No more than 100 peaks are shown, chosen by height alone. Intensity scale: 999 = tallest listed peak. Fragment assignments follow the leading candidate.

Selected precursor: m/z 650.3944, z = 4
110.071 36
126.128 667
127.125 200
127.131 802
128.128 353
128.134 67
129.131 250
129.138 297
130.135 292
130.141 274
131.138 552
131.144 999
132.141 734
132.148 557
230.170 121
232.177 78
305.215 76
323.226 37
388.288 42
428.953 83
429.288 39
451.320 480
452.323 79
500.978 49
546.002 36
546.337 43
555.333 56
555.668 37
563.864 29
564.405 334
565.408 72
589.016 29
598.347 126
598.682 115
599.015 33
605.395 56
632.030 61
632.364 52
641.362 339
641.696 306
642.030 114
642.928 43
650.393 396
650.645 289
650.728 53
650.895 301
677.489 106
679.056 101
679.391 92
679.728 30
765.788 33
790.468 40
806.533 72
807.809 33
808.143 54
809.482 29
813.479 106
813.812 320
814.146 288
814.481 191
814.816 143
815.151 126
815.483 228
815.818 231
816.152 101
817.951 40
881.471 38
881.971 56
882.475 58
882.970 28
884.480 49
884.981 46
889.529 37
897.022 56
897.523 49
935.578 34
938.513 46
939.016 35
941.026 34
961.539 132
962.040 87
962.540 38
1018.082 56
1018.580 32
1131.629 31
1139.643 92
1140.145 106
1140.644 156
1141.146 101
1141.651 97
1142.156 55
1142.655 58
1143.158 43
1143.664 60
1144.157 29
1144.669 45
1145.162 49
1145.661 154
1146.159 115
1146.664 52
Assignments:
451.320 y1 +K[TMTpro]
564.405 y2 +L
677.489 y3 +L
806.533 y4 +E
935.578 y5 +E
642.928 b3^2+ +[TMTpro]-K[TMTpro]K[TMTpro]D
428.953 b3^3+
500.978 b5^3+ +ES
555.333 b6^3+ +Y
897.022 b7^2+ +E
598.347 b7^3+
961.539 b8^2+ +E
641.362 b8^3+
1018.082 b9^2+ +L
679.056 b9^3+
650.393 precursor^4+
305.215 tag ion
126.128 reporter ion
127.125 reporter ion
127.131 reporter ion
128.128 reporter ion
128.134 reporter ion
129.131 reporter ion
129.138 reporter ion
130.135 reporter ion
130.141 reporter ion
131.138 reporter ion
131.144 reporter ion
132.141 reporter ion
132.148 reporter ion
429.288 b3^3+ 13C
452.323 y1 13C
555.668 b6^3+ 13C
565.408 y2 13C
598.682 b7^3+ 13C
599.015 b7^3+ 13C2
641.696 b8^3+ 13C
642.030 b8^3+ 13C2
650.645 precursor^4+ 13C
650.895 precursor^4+ 13C2
679.391 b9^3+ 13C
679.728 b9^3+ 13C2
897.523 b7^2+ 13C
962.040 b8^2+ 13C
962.540 b8^2+ 13C2
1018.580 b9^2+ 13C
Leading candidate: [TMTpro]-K[TMTpro]K[TMTpro]DESYEELLK[TMTpro] (prob. 0.99)
Mass error: +2.4 ppm
Intensity explained: 71%
Bond coverage: 7 of 10
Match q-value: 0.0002
Protein match: Titin (Ttn, A2ASS6)
Position in protein: 2028-2038
Organism: Mus musculus
Neutral mass: 2597.548 Da

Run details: Sample source (organism): Mus musculus. Conditions of this sample: material: heart. Proteins were proteolysed with trypsin. Instrument used: Orbitrap Fusion Lumos. Fragmentation used: HCD.